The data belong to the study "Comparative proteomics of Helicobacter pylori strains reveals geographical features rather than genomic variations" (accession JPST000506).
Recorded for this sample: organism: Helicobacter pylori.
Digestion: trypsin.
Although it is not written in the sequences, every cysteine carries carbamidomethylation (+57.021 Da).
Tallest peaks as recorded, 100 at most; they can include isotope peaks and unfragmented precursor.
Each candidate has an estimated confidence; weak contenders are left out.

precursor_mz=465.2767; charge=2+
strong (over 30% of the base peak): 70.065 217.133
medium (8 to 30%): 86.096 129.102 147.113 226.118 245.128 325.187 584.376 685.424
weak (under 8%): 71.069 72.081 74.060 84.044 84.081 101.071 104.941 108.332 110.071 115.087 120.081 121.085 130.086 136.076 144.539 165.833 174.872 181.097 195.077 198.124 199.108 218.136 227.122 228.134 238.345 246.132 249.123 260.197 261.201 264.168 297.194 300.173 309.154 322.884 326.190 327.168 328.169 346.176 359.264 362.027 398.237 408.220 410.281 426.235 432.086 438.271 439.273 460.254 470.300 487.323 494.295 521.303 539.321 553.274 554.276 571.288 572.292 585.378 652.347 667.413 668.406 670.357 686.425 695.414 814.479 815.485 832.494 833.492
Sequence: PFTPQVLK (99%)
Modifications: none | Elemental formula: C45H72N10O11 | Calculated mass: 928.5382 Da | Cleavages seen: 7 of 7 | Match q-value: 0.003 | From protein: Chemotaxis protein CheY1 (cheY1, P71403) | Position in protein: 106-113 | Neutral mass: 928.539 Da | Order not shown by the fragments: none
Ions assigned:
147.113: y1
260.197: y2
359.264: y3
487.323: y4
584.376: y5
685.424: y6
832.494: y7
245.128: b2
346.176: b3
571.288: b5
670.357: b6
129.102: y1-H2O
130.086: y1-NH3
470.300: y4-NH3
667.413: y6-H2O
814.479: y7-H2O
328.169: b3-H2O
553.274: b5-H2O
652.347: b6-H2O
217.133: a2
181.097: internal TP-H2O
198.124: internal PQ-CO
199.108: internal TP
226.118: internal PQ
228.134: internal QV
249.123: internal FT
309.154: internal TPQ-H2O
325.187: internal PQV
327.168: internal TPQ
426.235: internal TPQV
438.271: internal PQVL
70.065: imm(P)
72.081: imm(V)
74.060: imm(T)
84.044: imm(Q-NH3)
84.081: imm(K-NH3)
86.096: imm(L/I)
101.071: imm(Q)
120.081: imm(F)
71.069: imm(P)+i
121.085: imm(F)+i
218.136: a2+i
227.122: internal PQ+i
246.132: b2+i
261.201: y2+i
326.190: internal PQV+i
439.273: internal PQVL+i
572.292: b5+i
585.378: y5+i
686.425: y6+i
815.485: y7-H2O+i
833.492: y7+i